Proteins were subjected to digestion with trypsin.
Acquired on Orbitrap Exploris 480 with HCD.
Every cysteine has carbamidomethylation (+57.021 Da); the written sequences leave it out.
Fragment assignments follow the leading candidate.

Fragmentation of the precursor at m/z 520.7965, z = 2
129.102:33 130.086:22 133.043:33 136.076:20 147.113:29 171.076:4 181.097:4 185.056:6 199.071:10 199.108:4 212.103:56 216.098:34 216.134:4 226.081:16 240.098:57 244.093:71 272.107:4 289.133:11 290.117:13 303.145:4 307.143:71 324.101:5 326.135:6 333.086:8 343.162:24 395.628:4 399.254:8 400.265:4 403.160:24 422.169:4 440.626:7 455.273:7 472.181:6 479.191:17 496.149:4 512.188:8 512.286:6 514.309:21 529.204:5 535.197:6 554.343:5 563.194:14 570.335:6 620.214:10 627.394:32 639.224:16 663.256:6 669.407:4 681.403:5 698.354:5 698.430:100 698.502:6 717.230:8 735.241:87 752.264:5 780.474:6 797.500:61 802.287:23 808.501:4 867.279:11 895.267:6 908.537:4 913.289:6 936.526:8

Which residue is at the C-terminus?
Lysine (K)

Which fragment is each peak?
- 147.113: y1 +K
- 400.265: y3 +RP
- 514.309: y4 +N
- 627.394: y5 +I
- 698.430: y6 +A
- 797.500: y7 +V
- 399.254: y7 2+
- 244.093: b2 +NE
- 343.162: b3 +V
- 129.102: y1-H2O
- 130.086: y1-NH3
- 681.403: y6-NH3
- 780.474: y7-NH3
- 908.537: y8-H2O
- 226.081: b2-H2O
- 326.135: b3-NH3
- 216.098: a2
- 512.286: precursor-NH3 2+
- 455.273: internal-AINR

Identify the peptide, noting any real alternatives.
1. NEVAINRPK - 0.99

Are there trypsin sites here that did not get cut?
No.